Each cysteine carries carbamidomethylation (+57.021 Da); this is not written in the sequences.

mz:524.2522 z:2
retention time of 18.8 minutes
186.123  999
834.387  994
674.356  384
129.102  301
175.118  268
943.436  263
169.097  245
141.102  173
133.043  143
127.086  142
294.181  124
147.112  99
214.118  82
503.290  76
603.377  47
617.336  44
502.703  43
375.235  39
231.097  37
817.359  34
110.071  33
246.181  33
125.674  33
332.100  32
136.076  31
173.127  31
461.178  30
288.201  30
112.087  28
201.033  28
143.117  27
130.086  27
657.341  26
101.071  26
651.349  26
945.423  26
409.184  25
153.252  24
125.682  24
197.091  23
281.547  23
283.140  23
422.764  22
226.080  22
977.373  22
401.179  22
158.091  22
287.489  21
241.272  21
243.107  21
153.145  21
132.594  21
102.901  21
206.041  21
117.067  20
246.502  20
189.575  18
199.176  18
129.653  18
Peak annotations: [(175.118, "y1+ +R"), (288.201, "y2+ +I"), (375.235, "y3+ +S"), (503.290, "y4+ +Q"), (617.336, "y5+ +N"), (674.356, "y6+ +G"), (834.387, "y7+ +C"), (214.118, "b2+ +NV"), (158.091, "y1-NH3+"), (817.359, "y7-NH3+"), (409.184, "y7-NH3++"), (197.091, "b2-NH3+"), (186.123, "a2+"), (243.107, "internal NQ"), (332.100, "internal CGN"), (101.071, "immonium Q"), (112.087, "immonium R-NH3"), (133.043, "immonium C(cam)")]
Assignment: NVCGNQSIR [secure]
Molecular formula: C40H70N16O15S
Share of listed intensity explained: 60%
Cleavages seen: 7 of 8
From protein: Eosinophil cationic protein (RNASE3, P12724)
Taxon: Homo sapiens
Peptide ends: one end was not made by the enzyme
Order taken from the database: N1-V2

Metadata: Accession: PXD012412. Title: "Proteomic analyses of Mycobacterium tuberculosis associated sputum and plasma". Species listed for the study: Mycobacterium tuberculosis and Homo sapiens. Conditions of this sample: extract: FASP tryptic digest. Digestion of the proteins employed trypsin. The instrument in this experiment was Q Exactive; ions were fragmented by HCD.